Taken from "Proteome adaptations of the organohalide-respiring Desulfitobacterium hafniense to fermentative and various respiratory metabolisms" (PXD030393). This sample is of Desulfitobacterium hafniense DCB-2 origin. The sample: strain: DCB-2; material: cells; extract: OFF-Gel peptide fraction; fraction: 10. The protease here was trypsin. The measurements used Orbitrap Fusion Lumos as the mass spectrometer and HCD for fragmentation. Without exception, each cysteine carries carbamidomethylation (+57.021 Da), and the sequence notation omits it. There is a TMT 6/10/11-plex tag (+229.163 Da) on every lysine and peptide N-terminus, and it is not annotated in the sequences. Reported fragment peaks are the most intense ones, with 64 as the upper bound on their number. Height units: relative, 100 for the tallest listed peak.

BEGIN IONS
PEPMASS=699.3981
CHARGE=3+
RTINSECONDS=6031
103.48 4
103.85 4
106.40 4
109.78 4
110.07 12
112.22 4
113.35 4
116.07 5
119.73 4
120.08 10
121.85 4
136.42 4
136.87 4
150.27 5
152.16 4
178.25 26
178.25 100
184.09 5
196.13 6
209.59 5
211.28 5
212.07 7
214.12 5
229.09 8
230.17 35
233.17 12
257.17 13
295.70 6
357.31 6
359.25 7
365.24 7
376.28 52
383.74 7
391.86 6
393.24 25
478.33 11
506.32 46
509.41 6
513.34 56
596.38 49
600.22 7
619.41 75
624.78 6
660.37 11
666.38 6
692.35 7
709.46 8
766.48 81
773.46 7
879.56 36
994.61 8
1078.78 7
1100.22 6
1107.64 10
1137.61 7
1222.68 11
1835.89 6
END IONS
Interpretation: YILFLNNDTIM(ox)HK
Reliability: 0.99
Could also be: none
Elemental formula: C91[13C]8H156N20[15N]2O25S
Calculated monoisotopic mass: 2095.1542 Da
Source protein: Glycosyl transferase family 2 (Dhaf_4474, B8FWH8)
Organism: Desulfitobacterium hafniense
Precursor neutral mass: 2095.172 Da
Peak assignments:
y1: 376.28
y2: 513.34
y2 2+: 257.17
y3: 660.37
y4: 773.46
b1: 393.24
b2: 506.32
b3: 619.41
b4: 766.48
b5: 879.56
b7: 1107.64
b8: 1222.68
y1-NH3: 359.25
y3-CH4SO: 596.38
y4-CH4SO: 709.46
a1: 365.24
a2: 478.33
NN internal: 229.09
imm(H): 110.07
imm(F): 120.08
intact tag: 230.17